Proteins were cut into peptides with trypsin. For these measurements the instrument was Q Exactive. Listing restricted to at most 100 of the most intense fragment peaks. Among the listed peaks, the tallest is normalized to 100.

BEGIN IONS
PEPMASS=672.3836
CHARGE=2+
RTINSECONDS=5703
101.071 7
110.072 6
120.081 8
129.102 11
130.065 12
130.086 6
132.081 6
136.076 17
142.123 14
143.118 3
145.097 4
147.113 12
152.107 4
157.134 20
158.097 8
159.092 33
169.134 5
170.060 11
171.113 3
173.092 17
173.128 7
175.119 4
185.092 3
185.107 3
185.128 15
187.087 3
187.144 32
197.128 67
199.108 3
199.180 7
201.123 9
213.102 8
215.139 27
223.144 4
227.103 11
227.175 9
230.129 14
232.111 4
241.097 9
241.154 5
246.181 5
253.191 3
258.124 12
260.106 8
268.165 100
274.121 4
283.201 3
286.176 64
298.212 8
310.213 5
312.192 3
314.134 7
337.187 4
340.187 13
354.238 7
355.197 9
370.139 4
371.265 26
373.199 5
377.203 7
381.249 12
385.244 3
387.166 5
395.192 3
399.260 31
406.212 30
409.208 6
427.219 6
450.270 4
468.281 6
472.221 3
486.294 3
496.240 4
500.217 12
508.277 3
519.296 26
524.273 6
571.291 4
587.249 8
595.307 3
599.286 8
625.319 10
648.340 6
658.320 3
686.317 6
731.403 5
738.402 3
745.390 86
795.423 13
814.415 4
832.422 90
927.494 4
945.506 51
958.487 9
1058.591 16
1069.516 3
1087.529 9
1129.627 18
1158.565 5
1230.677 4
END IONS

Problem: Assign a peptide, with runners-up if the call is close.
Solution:
* ITALLSPELC[Carbamidomethyl]VK	0.99

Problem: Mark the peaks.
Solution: 129.102 (y1-H2O) | 130.086 (y1-NH3) | 145.097 (int(TA-CO)) | 147.113 (y1) | 157.134 (int(AL-CO)) | 173.092 (int(TA)) | 173.128 (int(LS-CO)) | 185.092 (int(SP)) | 185.128 (int(AL)) | 187.144 (a2) | 197.128 (b2-H2O) | 199.108 (int(PE-CO)) | 199.180 (int(LL-CO)) | 201.123 (int(LS)) | 215.139 (b2) | 227.103 (int(PE)) | 227.175 (int(LL)) | 232.111 (int(C[Carbamidomethyl]V-CO)) | 246.181 (y2) | 260.106 (int(C[Carbamidomethyl]V)) | 268.165 (b3-H2O) | 274.121 (int(LC[Carbamidomethyl])) | 286.176 (b3) | 298.212 (int(ALL)) | 314.134 (int(SPE)) | 340.187 (int(PEL)) | 371.265 (a4) | 373.199 (y6^2+) | 381.249 (b4-H2O) | 385.244 (int(ALLS)) | 399.260 (b4) | 406.212 (y3) | 427.219 (int(LSPE)) | 500.217 (int(PELC[Carbamidomethyl])) | 519.296 (y4) | 599.286 (int(PELC[Carbamidomethyl]V)) | 648.340 (y5) | 745.390 (y6) | 814.415 (y7-H2O) | 832.422 (y7) | 927.494 (y8-H2O) | 945.506 (y8) | 1058.591 (y9) | 1129.627 (y10) | 1230.677 (y11)
Probable second peptide in the scan: WAEYGLTFTEK (2+, m/z 672.83): 258.124 (b2) | 377.203 (y3) | 387.166 (b3) | 524.273 (y4) | 625.319 (y5) | 738.402 (y6) | 795.423 (y7) | 958.487 (y8) | 1087.529 (y9) | 1158.565 (y10)